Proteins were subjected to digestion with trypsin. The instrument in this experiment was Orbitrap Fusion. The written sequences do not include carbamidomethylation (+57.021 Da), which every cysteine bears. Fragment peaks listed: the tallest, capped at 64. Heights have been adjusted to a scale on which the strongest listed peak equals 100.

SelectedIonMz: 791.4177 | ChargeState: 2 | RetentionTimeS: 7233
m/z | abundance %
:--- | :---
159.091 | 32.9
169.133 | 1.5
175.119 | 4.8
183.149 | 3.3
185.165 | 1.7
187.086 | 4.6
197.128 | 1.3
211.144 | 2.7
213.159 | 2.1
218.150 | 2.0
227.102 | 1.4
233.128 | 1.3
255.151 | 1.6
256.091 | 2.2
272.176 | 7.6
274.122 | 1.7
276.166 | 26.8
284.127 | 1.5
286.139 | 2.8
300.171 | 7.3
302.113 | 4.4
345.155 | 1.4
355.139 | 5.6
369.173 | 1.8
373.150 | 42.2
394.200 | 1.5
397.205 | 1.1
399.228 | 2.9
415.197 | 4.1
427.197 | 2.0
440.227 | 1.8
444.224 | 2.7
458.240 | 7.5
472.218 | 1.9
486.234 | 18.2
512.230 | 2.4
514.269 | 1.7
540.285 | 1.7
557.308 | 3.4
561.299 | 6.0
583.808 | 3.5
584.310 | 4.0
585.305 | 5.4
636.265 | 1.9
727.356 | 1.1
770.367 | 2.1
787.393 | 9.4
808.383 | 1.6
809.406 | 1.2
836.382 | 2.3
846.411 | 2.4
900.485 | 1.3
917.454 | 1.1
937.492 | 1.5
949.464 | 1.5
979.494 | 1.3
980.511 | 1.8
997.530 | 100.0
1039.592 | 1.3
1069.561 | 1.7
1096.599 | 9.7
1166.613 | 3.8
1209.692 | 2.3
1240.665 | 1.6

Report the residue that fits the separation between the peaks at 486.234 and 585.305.
Spacing 99.071 -> valine (V), residue mass 99.068.

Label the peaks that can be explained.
{"immonium W": 159.091, "internal VP-CO": 169.133, "y1": 175.119, "internal PL-CO": 183.149, "internal LV-CO": 185.165, "internal VP": 197.128, "internal PL": 211.144, "internal LV": 213.159, "internal PE": 227.102, "internal WL-CO": 272.176, "y2": 276.166, "internal GLD": 286.139, "internal WL": 300.171, "internal DW": 302.113, "a3": 345.155, "b3-H2O": 355.139, "b3": 373.150, "y7^2": 394.200, "internal LPEG": 397.205, "internal DWL": 415.197, "a4": 458.240, "b4": 486.234, "internal DWLV": 514.269, "y10-NH3^2": 540.285, "a5": 557.308, "y5": 561.299, "b5": 585.305, "y7-NH3": 770.367, "y7": 787.393, "y8": 900.485, "y9-NH3": 980.511, "y9": 997.530, "y10": 1096.599, "y11": 1209.692}

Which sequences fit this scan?
ADWLVPLPEGLDTR
Confidence in the match: 0.99
Next best: none

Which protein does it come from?
Acrylyl-CoA reductase AcuI (acuI, Q5LS56, Ruegeria pomeroyi), residues 109 to 122.

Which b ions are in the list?
b3, b4 and b5.

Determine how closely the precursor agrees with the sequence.
The calculated value is m/z 791.4172, and the resulting error is +0.6 ppm.